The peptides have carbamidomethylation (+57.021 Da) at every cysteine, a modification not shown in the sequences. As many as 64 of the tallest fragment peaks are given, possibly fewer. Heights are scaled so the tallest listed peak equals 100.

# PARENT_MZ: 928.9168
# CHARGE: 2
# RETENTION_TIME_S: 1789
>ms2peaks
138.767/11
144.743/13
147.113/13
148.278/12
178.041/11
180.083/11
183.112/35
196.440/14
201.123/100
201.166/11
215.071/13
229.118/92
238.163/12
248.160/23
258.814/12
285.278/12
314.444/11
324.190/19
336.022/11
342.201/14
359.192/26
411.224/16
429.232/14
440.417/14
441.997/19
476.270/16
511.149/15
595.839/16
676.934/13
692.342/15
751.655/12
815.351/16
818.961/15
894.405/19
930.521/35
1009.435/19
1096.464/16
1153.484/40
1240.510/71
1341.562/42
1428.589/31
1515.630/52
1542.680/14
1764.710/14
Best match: EVLSSTSGSDSDSEVETK (prob. 99%)
Modified residues: none | Chemical formula: C73H121N19O37 | Monoisotopic mass: 1855.8171 Da | Protein: Activated RNA polymerase II transcriptional coactivator p15 (sub1, A0A671VHP8) | Position in protein: 75-92 | Protein's organism: Sparus aurata | Precursor neutral mass: 1855.819 Da
Identified fragments: 147.11 [y1], 248.16 [y2], 476.27 [y4], 692.34 [y6], 894.41 [y8], 1009.44 [y9], 1096.46 [y10], 1153.48 [y11], 1240.51 [y12], 1341.56 [y13], 1428.59 [y14], 1515.63 [y15], 229.12 [b2], 342.20 [b3], 429.23 [b4], 359.19 [y3-H2O], 324.19 [b3-H2O], 411.22 [b4-H2O], 201.12 [a2]

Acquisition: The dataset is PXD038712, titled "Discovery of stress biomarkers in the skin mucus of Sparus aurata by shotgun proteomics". Source organism: Sparus aurata. Recorded for this sample: material: skin mucus; treatment: hypoxia. The sample was digested using trypsin. Data acquired on Q Exactive.